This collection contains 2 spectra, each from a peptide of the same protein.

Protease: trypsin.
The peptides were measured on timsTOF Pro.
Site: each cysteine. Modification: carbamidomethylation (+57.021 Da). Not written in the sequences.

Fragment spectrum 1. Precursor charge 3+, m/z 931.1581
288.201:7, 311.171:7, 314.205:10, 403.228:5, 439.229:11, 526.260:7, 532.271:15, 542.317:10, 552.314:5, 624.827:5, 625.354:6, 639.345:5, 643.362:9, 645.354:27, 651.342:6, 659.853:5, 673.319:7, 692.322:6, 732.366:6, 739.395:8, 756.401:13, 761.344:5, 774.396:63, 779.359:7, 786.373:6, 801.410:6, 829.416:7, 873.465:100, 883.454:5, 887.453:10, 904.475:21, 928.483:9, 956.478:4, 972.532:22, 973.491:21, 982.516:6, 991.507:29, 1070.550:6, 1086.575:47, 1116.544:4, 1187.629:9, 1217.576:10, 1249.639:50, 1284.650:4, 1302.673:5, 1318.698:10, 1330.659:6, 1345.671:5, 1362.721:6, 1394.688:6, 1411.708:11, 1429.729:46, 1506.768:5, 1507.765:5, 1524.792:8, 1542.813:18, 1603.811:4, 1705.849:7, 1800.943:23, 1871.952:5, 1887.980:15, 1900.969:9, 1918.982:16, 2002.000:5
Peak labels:
* 873.47 = y7+
* 774.40 = y6+
* 1249.64 = y10+
* 1086.58 = y9+
* 1429.73 = b13+
* 991.51 = b9+
* 645.35 = y5+
* 1800.94 = y15+
* 972.53 = y8+
* 973.49 = b9-H2O+
* 904.48 = b8+
* 1542.81 = b14+
* 1918.98 = b17+
* 532.27 = y4+
* 1887.98 = y16+
* 1411.71 = b13-H2O+
* 439.23 = PVNQ internal
* 314.21 = b3+
* 542.32 = b5+
* 887.45 = b8-NH3+
* 1187.63 = b11+
* 643.36 = b6+
* 1900.97 = b17-H2O+
* 739.40 = b7-H2O+
* 1524.79 = b14-H2O+
* 311.17 = PVN internal
* 288.20 = y2+
* 1362.72 = y11+
* 1070.55 = b10-H2O+
* 625.35 = b6-H2O+
* 552.31 = PVNQL internal
* 403.23 = y3+
* 1284.65 = b12-NH3+
Assignment: VITLDTNFSPVNQLYNVVELEDIR [confident]

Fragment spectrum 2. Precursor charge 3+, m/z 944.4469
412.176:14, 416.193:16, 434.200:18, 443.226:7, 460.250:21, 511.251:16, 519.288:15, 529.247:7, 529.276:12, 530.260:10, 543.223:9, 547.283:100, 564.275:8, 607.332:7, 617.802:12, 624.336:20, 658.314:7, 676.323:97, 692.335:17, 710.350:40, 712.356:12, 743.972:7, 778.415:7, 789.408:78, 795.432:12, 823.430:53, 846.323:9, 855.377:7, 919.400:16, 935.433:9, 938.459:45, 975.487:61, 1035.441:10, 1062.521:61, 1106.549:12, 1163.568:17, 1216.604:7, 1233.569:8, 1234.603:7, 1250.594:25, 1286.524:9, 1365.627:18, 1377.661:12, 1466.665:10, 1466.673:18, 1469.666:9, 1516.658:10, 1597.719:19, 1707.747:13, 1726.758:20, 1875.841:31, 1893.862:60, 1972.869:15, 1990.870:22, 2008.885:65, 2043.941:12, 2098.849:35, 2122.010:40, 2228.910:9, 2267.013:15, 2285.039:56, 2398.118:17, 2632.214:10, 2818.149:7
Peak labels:
* 547.28 = b5+
* 676.32 = y6+
* 789.41 = y7+
* 2008.89 = y18+
* 975.49 = y8+
* 1062.52 = y9+
* 1893.86 = y17+
* 2285.04 = b20+
* 823.43 = b7+
* 938.46 = b8+
* 710.35 = b6+
* 1875.84 = y17-H2O+
* 1250.59 = y11+
* 1990.87 = y18-H2O+
* 460.25 = y4+
* 1597.72 = y14+
* 434.20 = b4+
* 2398.12 = y21+
* 1163.57 = y10+
* 692.34 = b6-H2O+
* 416.19 = b4-H2O+
* 511.25 = SFIY internal
* 519.29 = a5+
* 2267.01 = b20-H2O+
* 1707.75 = y15-H2O+
* 529.28 = b5-H2O+
* 1106.55 = b10+
* 2632.21 = y23+
* 530.26 = b5-NH3+
* 1233.57 = y11-NH3+
* 1234.60 = b11+
* 658.31 = y6-H2O+
* 1216.60 = b11-H2O+
* 443.23 = y4-NH3+
Assignment: AQSFIYIDPAQMTDSTSWLESQQGK [confident]

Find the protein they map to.
Alpha-2-macroglobulin-like (LOC118936592, A0A8C7WD40, Oncorhynchus mykiss).

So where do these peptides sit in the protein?
VITLDTNFSPVNQLYNVVELEDIR (146-169), AQSFIYIDPAQMTDSTSWLESQQGK (1071-1095).

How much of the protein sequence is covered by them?
The peptides include 49 of the 1469 residues of the protein (3%).